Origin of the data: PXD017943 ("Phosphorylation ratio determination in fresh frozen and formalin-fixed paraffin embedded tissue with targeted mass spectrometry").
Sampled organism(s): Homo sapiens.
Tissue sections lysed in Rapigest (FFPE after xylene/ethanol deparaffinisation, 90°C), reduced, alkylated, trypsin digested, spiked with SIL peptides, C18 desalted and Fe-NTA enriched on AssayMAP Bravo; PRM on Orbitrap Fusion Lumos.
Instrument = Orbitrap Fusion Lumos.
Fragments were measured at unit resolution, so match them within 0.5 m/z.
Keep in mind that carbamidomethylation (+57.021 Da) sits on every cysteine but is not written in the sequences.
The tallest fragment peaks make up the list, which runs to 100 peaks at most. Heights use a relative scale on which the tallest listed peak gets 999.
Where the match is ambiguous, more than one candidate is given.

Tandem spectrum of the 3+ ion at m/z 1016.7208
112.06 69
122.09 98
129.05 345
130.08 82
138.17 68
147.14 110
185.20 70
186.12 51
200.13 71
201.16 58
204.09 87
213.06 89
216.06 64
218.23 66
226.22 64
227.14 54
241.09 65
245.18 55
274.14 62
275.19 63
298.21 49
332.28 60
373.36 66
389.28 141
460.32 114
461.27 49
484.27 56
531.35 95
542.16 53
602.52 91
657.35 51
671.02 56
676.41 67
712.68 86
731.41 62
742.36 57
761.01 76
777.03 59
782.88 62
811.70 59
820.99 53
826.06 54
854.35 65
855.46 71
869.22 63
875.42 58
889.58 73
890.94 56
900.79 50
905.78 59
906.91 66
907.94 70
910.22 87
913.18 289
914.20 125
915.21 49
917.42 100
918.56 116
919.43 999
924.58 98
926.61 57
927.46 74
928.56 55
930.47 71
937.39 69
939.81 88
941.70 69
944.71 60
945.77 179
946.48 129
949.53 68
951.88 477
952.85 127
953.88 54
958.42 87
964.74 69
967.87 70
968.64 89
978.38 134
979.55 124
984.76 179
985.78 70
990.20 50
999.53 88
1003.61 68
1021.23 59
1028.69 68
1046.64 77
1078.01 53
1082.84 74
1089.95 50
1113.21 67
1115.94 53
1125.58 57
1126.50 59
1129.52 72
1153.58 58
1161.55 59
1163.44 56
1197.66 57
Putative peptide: LVEDERS(ph)DREET(ph)ESS(ph)EGEEAAAGGGAK, 0.45; else LVEDERS(ph)DREET(ph)ES(ph)SEGEEAAAGGGAK, 0.20; else LVEDERS(ph)DREETES(ph)S(ph)EGEEAAAGGGAK, 0.20; else LVEDERSDREET(ph)ES(ph)S(ph)EGEEAAAGGGAK, 0.15
The doubt is over which residue is modified.
Neutral mass: 3047.141 Da
Labelled peaks (first sequence):
ion	m/z
y1 +K	147.14
y2 +A	218.23
y3 +G	275.19
y4 +G	332.28
y5 +G	389.28
y6 +A	460.32
y7 +A	531.35
y8 +A	602.52
y9 +E	731.41
y11 +GE	917.42
b6	742.36
b14²⁺	918.56
y1-H2O	129.05
b11-H3PO4²⁺	671.02
b13-H3PO4²⁺	826.06
b24-H2O³⁺	919.43
a2	185.20
y25³⁺ or y26-H3PO4³⁺	946.48